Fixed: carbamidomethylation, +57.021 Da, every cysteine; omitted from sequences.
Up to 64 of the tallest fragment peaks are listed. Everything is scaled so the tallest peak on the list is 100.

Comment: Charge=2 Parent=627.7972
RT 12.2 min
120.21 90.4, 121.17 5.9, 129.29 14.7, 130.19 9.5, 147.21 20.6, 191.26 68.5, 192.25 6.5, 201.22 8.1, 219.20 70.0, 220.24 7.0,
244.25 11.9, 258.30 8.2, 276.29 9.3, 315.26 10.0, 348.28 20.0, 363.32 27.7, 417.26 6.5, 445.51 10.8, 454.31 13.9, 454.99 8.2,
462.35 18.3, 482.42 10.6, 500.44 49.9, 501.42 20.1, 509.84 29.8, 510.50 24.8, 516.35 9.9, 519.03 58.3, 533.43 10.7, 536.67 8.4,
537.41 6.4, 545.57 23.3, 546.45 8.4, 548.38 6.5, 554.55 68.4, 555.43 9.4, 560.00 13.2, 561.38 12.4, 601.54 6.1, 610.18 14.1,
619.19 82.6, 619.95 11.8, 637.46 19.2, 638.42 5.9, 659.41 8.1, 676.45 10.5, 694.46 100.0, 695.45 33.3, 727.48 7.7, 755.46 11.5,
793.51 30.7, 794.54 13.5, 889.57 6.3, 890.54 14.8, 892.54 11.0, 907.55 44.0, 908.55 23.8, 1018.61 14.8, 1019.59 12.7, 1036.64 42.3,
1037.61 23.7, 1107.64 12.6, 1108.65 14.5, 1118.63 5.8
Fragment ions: 147.21: y1 | 276.29: y2 | 363.32: y3 | 500.44: y4 | 637.46: y5 | 694.46: y6 | 793.51: y7 | 907.55: y8 | 454.31: y8++ | 1036.64: y9 | 519.03: y9++ | 1107.64: y10 | 554.55: y10++ | 219.20: b2 | 348.28: b3 | 462.35: b4 | 561.38: b5 | 755.46: b7 | 892.54: b8 | 1108.65: b10 | 129.29: y1-H2O | 258.30: y2-H2O | 676.45: y6-H2O | 889.57: y8-H2O | 890.54: y8-NH3 | 1018.61: y9-H2O | 201.22: b2-H2O | 601.54: b6-NH3 | 191.26: a2 | 533.43: a5 | 727.48: a7 | 619.19: precursor-H2O++ | 501.42: y4 13C | 638.42: y5 13C | 695.45: y6 13C | 794.54: y7 13C | 908.55: y8 13C | 1037.61: y9 13C
Proposed sequence: FAENVGHHSEK 99%
Modified residues: none
Molecular formula: C54H79N17O18
Calculated monoisotopic mass: 1253.5789 Da
Order not shown by the fragments: none

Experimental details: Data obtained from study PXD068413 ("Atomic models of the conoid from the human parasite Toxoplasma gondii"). Taxon: Toxoplasma gondii. The digestion used trypsin. The spectra were recorded on Orbitrap Eclipse. Fragment m/z values are accurate only to about 0.5.